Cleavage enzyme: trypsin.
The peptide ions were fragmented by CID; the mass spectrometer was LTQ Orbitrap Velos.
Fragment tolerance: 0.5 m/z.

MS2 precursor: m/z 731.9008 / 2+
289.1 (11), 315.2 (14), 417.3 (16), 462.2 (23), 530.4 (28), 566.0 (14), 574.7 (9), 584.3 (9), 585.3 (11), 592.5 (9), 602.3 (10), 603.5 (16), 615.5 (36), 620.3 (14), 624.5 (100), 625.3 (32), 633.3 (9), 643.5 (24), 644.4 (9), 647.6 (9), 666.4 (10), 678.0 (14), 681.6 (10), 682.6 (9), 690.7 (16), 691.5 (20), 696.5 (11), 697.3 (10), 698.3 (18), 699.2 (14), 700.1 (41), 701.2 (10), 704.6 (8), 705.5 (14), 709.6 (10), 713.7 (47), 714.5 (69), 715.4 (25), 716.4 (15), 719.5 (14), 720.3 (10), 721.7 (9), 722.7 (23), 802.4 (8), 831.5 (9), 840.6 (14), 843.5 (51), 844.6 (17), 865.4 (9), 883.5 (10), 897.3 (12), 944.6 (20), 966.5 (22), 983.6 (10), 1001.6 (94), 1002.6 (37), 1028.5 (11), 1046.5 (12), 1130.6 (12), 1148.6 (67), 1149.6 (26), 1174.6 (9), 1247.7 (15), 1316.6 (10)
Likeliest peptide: TNVM(ox)GTLSLLQAAK, 0.99
Modified residues: oxidation on M4 | Formula: C62H111N17O21S | Explained intensity: 53% | Bonds covered: 11 of 13 | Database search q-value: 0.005 | Residues whose order the peaks leave open: L7-S8
Ion assignments: y(3) 289.1, y(4) 417.3, y(5) 530.4, y(6) 643.5, y(8) 843.5, y(9) 944.6, y(10) 1001.6, y(11) 1148.6, y(12) 1247.7, y(12)++ 624.5, y(13)++ 681.6, b(3) 315.2, b(4) 462.2, b(6) 620.3, b(10) 1046.5, b(11) 1174.6, b(13) 1316.6, y(10)-H2O 983.6, y(11)-H2O 1130.6, y(12)-H2O++ 615.5, b(6)-H2O 602.3, b(8)-H2O 802.4, b(10)-H2O 1028.5, y(6) isotope 644.4, y(8) isotope 844.6, y(10) isotope 1002.6, y(11) isotope 1149.6